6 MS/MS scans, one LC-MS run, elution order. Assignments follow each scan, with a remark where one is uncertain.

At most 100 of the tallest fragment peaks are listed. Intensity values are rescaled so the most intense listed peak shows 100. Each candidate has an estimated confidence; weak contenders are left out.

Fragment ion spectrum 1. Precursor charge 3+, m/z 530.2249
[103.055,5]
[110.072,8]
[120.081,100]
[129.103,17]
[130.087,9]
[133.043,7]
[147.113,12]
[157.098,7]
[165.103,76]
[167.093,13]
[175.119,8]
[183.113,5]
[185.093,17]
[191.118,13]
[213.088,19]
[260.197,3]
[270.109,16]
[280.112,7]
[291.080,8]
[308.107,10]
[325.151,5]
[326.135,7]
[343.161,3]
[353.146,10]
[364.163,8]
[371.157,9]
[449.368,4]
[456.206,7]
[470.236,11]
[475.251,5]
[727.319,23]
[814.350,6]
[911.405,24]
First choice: FC[+57.0215]PDGTPSPC[+57.0215]H[+57.0215]EK, weak, 60%; or FC[+57.0215]PDGTPSPC[+57.0215]HE[+57.0215]K, very weak, 15%; or something unlisted, very weak, 25%
Fragment annotation for the leading candidate:
120.081 immonium F
911.405 y7
727.319 y5
213.088 internal PD
129.103 y1-18
185.093 internal PS
270.109 internal PDG
147.113 y1
470.236 y3
308.107 b2
130.087 y1-17
371.157 internal PDGT
364.163 y5^2+
110.072 immonium H
280.112 a2
456.206 y7^2+
157.098 internal PS-28
133.043 immonium C(cam)
814.350 y6
343.161 internal GTPS

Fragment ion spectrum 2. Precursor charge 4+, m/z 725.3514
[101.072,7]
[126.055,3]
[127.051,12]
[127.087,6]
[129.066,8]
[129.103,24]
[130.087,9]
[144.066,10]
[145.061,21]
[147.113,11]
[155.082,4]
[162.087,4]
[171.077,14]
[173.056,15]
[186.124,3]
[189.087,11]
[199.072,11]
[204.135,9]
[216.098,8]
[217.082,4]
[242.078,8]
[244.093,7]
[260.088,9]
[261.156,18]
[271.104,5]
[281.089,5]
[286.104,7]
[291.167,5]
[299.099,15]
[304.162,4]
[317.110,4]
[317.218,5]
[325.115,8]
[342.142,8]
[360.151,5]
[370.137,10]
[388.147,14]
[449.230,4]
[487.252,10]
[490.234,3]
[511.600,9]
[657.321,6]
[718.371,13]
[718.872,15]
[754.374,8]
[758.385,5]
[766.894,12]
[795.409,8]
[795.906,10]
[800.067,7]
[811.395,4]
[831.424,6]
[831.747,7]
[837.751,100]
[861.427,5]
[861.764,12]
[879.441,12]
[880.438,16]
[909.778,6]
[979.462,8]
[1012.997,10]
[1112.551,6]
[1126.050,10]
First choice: GDSGAP[+15.9949]GERGPP[+15.9949]GAAGPP[+15.9949]GLRGGAGPP[+15.9949]GPEGGK, very weak, 35%; or something unlisted, moderate, 65%
Fragment annotation:
837.751 y28^3+
129.103 y1-18
145.061 a2
261.156 y3
880.438 y30^3+
299.099 b4-18
718.872 y16^2+ M+1
173.056 b2
388.147 b5
171.077 internal P[+15.9949]G
718.371 y16^2+
766.894 y17^2+
861.764 y29^3+ M+1
147.113 y1
487.252 y5
370.137 b5-18
795.906 y18^2+ M+1
204.135 y2
511.600 y17^3+
130.087 y1-17
260.088 b3
795.409 y18^2+
129.066 internal GA
754.374 y8
242.078 b3-18
216.098 internal SGA
101.072 internal GA-28
800.067 y27^3+
244.093 internal EGG
657.321 y7
127.087 internal GP-28
360.151 a5
758.385 y17-17^2+
861.427 y29^3+
317.110 b4
811.395 y9
155.082 internal GP
186.124 y2-18

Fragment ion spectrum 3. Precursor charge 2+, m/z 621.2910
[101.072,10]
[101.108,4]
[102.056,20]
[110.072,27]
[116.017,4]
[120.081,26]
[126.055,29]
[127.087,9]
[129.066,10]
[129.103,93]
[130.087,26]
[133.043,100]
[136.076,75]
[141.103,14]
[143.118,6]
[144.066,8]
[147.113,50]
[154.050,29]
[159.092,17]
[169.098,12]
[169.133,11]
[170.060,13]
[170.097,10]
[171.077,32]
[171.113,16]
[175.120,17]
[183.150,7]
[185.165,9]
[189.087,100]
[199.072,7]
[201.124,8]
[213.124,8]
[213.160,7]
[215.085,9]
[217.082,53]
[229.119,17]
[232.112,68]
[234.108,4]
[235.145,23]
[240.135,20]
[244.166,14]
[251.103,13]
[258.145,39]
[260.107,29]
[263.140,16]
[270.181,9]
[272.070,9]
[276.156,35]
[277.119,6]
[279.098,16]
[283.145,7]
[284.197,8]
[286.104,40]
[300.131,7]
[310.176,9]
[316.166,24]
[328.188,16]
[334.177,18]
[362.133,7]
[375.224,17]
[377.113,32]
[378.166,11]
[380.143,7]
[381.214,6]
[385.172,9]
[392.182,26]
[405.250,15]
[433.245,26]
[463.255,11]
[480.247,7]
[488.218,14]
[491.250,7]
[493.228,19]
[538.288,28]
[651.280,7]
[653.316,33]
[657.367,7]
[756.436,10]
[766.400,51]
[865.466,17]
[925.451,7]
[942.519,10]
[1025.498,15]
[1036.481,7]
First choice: SEC[+57.0215]VIDYVEK, very strong, 99%
From protein: 10-formyltetrahydrofolate dehydrogenase (ALDH1L1, H9H007) | Specificity: one end was not made by the enzyme
Fragment annotation:
189.087 a2
133.043 immonium C(cam)
129.103 y1-18
136.076 immonium Y
217.082 b2
766.400 y6
147.113 y1
258.145 y2-18
276.156 y2
653.316 y5
377.113 b3
538.288 y4
130.087 y1-17
392.182 internal IDY
102.056 immonium E
375.224 y3
865.466 y7
328.188 internal VID
1025.498 y8
488.218 internal C[+57.0215]VID
378.166 internal DYV
491.250 internal VIDY
199.072 b2-18
101.108 immonium K

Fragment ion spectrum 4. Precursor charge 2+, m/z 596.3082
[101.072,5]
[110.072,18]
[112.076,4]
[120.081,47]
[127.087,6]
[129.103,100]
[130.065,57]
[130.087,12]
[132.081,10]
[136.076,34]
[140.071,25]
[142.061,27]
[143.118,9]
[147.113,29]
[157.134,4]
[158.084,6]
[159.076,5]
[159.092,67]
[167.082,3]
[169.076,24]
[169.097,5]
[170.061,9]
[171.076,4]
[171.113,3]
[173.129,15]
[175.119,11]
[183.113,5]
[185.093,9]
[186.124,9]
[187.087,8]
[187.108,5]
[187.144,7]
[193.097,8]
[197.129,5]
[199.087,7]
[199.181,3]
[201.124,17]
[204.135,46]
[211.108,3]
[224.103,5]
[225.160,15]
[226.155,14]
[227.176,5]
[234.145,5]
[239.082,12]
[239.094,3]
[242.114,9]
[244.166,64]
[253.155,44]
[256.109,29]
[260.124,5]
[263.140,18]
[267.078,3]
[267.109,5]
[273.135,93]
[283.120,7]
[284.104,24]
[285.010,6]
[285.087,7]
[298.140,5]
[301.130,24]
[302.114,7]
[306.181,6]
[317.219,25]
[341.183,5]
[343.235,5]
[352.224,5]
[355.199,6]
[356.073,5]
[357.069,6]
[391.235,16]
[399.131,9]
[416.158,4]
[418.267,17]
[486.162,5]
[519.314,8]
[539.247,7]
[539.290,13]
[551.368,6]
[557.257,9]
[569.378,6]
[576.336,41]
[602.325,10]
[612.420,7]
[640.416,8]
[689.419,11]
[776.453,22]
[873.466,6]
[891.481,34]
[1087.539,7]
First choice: NWDSLGTTLGK, very strong, 99%
From protein: Apolipoprotein A-I (APOA1, A0A9L0RR06) | Specificity: one end was not made by the enzyme
Fragment annotation:
129.103 y1-18
273.135 a2
159.092 immonium W
204.135 y2
576.336 y6
891.481 y9
147.113 y1
317.219 y3
284.104 b2-17
301.130 b2
776.453 y8
418.267 y4
130.087 y1-17
689.419 y7
242.114 internal GTT-18
186.124 y2-18
399.131 b3-17
519.314 y5
283.120 b2-18
873.466 y9-18
187.108 y2-17
260.124 internal GTT
486.162 b4-17
416.158 b3

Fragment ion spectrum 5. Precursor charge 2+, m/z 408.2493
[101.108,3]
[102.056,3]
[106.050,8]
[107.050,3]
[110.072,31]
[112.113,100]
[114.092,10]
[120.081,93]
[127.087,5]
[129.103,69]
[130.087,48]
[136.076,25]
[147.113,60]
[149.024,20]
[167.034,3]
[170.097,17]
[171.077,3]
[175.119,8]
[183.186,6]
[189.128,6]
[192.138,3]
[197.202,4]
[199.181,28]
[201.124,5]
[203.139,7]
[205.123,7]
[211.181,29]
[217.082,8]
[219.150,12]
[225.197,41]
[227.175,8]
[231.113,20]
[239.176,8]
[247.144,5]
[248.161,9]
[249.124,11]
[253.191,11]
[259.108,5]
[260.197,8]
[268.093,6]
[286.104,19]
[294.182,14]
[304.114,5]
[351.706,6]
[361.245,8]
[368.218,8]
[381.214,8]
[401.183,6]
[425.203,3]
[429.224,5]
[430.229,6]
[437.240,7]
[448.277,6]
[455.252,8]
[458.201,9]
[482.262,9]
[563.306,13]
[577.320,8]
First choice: [+26.0157]-ILDSTLK, strong, 90%
Fragment annotation:
112.113 a1
129.103 y1-18
147.113 y1
130.087 y1-17
225.197 a2
286.104 internal DST-18
563.306 y5
253.191 b2
361.245 y3
368.218 b3
260.197 y2
455.252 b4
437.240 b4-18
448.277 y4
304.114 internal DST
101.108 immonium K

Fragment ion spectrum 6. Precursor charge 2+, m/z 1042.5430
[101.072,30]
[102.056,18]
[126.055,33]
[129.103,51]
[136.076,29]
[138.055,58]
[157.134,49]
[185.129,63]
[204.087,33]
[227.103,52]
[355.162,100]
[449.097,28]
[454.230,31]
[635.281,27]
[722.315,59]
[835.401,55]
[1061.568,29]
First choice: ALEPEQVQQLLLSC[+57.0215]QEAK, strong, 90%
Specificity: one end was not made by the enzyme
Fragment annotation:
355.162 internal PEQ
185.129 b2
722.315 y6
835.401 y7
129.103 y1-18
157.134 a2
454.230 internal PEQV
101.072 immonium Q
1061.568 y9
635.281 y5
102.056 immonium E

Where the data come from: Material from Equus caballus was analysed. Sample details: material: synovial fluid; extract: ProteoMiner depleted. Enzyme: trypsin. Recorded on Q Exactive.